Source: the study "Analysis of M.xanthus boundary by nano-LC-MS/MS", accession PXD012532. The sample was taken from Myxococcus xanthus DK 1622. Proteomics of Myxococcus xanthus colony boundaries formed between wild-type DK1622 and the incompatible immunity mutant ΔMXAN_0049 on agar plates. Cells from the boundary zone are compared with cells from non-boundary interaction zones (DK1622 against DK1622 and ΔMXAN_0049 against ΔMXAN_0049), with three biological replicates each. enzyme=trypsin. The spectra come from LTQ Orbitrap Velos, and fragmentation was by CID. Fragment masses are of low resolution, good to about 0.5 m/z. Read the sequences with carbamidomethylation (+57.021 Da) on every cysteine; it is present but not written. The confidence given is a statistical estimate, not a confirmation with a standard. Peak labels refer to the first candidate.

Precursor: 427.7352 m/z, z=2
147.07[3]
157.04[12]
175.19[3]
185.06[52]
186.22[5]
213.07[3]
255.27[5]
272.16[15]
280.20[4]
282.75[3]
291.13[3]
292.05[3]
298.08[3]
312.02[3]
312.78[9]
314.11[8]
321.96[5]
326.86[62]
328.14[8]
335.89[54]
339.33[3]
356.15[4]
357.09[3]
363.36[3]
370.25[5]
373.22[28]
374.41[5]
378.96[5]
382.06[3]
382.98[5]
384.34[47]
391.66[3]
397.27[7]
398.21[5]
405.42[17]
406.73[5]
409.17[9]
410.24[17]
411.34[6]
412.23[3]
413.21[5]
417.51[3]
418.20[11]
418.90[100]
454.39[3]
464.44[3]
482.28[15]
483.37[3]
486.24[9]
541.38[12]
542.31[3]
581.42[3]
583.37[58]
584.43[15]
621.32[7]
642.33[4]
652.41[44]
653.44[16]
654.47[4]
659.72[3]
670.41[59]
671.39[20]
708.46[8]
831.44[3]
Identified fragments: 147.07: y1+, 373.22: y3+, 486.24: y4+, 583.37: y5+, 670.41: y6+, 335.89: y6++, 384.34: y7++, 185.06: b2+, 272.16: b3+, 482.28: b5+, 708.46: b7+, 326.86: y6-H2O++, 157.04: a2+, 418.90: p-H2O++, 374.41: y3+ M+1, 483.37: b5+ M+1, 584.43: y5+ M+1, 671.39: y6+ M+1
Suggested sequence: SPSPLPEK [very high]
Modified residues: none
Chemical formula: C38H63N9O13
Theoretical neutral mass: 853.4545 Da
Bond coverage: 6 of 7
Source protein: Dps family protein (MXAN_1562, Q1DC09)
Location: 4-11
Measured neutral mass: 853.456 Da
Order not fixed by the main ion series: P6-E7